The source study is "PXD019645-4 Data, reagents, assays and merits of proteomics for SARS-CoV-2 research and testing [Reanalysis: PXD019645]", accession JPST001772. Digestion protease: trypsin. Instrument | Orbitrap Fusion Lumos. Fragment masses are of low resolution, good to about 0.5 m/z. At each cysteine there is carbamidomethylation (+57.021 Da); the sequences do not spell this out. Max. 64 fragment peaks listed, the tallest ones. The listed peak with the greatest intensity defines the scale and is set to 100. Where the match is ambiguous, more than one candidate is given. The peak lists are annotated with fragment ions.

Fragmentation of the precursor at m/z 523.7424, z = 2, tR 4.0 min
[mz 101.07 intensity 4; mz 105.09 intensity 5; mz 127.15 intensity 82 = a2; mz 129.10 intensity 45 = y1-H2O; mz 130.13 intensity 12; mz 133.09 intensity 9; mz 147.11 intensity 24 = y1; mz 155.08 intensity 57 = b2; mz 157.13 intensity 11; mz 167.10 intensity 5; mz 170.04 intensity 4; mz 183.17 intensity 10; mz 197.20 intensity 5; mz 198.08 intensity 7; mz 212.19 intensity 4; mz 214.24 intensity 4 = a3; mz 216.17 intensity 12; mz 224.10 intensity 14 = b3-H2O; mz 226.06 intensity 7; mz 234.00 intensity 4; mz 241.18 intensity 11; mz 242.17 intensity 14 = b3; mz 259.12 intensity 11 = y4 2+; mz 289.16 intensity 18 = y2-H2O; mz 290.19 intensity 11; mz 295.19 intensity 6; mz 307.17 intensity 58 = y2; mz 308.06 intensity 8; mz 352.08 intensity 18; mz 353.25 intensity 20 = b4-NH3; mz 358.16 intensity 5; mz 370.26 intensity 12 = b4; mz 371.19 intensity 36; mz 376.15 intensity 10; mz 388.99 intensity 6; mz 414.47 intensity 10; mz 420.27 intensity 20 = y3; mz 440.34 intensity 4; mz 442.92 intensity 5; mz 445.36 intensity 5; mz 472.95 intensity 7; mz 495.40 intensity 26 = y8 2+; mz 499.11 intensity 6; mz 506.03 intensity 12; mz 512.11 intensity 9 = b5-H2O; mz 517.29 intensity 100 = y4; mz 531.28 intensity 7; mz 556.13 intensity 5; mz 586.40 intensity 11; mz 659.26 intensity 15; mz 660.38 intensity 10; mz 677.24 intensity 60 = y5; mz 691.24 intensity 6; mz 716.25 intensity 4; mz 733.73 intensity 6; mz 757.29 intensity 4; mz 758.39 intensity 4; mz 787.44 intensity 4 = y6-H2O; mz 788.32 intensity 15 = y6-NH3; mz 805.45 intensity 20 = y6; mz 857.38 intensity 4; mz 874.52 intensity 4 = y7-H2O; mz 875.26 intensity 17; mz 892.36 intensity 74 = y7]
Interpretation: GPSQCPLCK, firm, 99%
Bond coverage: 8 of 8
Precursor neutral mass: 1045.470 Da